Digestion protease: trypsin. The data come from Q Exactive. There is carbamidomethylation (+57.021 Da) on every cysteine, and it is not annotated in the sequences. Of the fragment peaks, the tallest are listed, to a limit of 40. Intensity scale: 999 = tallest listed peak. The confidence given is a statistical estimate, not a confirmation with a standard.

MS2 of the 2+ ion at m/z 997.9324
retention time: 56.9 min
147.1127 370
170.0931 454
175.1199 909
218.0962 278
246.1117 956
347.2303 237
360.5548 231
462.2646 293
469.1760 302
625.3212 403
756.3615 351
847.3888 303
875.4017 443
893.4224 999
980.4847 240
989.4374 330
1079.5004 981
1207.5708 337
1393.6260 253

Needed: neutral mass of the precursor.
Evaluating 2 × (m/z − 1.00728) gives 1993.850 Da.

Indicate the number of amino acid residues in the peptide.
Peptide length = 16 residues.

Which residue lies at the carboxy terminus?
K, lysine.

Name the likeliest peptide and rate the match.
NMGPDSWQWHMYDTVK
Est. probability: 0.99
Other candidates: none found

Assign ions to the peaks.
  147.1127 y1
  218.0962 a2
  347.2303 y3
  462.2646 y4
  625.3212 y5
  756.3615 y6
  875.4017 y14++
  893.4224 y7
  1079.5004 y8
  1207.5708 y9
  1393.6260 y10